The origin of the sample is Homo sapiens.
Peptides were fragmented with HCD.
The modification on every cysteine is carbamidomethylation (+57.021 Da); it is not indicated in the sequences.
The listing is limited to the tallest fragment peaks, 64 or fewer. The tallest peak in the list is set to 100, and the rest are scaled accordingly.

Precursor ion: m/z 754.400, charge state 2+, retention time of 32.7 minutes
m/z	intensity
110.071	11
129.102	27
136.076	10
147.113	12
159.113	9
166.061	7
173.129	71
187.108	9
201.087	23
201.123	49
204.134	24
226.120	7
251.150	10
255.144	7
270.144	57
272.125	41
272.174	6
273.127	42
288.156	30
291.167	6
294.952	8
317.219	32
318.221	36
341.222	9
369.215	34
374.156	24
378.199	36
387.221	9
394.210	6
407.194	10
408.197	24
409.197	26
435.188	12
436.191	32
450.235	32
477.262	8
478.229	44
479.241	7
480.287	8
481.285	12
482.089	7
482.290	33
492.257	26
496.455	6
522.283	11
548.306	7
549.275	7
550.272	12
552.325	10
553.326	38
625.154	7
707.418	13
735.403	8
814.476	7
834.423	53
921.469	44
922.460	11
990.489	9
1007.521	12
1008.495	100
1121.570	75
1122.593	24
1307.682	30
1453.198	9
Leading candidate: TVSVLSSGTQAVSGSK
Reliability: secure, 98%
Explained intensity: 50%
Bond coverage: 11 of 15
Residues whose order the peaks leave open: T1-V2, G8-Q10, G14-S15
What each peak is: 129.102 [y1-H2O], 147.113 [y1], 159.113 [VS-CO internal], 173.129 [a2], 187.108 [VS internal], 201.123 [b2], 270.144 [b3-H2O], 288.156 [b3], 291.167 [y3], 369.215 [b4-H2O], 378.199 [y4], 387.221 [b4], 477.262 [y5], 482.290 [b5-H2O], 548.306 [y6], 834.423 [y9], 921.469 [y10], 990.489 [y11-H2O], 1008.495 [y11], 1121.570 [y12], 1307.682 [y14]